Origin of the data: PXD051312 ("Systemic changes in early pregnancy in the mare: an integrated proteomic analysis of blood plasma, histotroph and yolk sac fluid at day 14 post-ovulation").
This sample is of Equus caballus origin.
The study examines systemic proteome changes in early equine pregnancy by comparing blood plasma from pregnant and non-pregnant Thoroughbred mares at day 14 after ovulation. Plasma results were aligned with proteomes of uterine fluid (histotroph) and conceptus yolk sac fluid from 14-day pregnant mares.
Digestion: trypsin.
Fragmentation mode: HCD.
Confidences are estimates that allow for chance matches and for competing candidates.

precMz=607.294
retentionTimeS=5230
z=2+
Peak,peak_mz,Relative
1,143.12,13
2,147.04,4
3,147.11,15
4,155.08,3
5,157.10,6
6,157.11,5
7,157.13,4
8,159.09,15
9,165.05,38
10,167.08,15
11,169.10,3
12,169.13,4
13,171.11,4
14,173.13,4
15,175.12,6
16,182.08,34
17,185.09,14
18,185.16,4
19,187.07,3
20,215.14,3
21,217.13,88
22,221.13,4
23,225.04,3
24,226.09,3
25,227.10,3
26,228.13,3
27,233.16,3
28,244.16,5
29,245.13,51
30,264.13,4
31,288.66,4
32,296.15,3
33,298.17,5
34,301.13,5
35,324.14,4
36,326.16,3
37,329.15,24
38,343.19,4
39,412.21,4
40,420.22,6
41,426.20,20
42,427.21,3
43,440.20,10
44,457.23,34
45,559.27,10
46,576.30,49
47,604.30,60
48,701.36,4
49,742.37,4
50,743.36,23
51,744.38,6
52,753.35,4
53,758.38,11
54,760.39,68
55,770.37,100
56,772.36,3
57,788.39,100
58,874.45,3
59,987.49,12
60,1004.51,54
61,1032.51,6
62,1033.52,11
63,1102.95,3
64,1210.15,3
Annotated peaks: 157.10 [int. PS-CO] | 159.09 [immonium W] | 167.08 [int. PS-H2O] | 182.08 [y1] | 185.09 [int. PS] | 217.13 [int. FP-CO] | 245.13 [int. FP] | 301.13 [int. WN] | 326.16 [b2-NH3] | 329.15 [y2] | 343.19 [b2] | 426.20 [y3] | 440.20 [b3-NH3] | 457.23 [b3] | 576.30 [a4] | 604.30 [b4] | 701.36 [b5] | 760.39 [a6] | 770.37 [b6-H2O] | 788.39 [b6] | 1004.51 [a8] | 1032.51 [b8]
Proposed sequence: RWNFPSPFY, probability 0.99
Modifications: none | Molecular formula: C61H76N14O13 | Theoretical neutral mass: 1212.5716 Da | Intensity explained: 74% | Bonds covered: 7 of 8 | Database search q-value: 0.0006 | Neutral mass: 1212.573 Da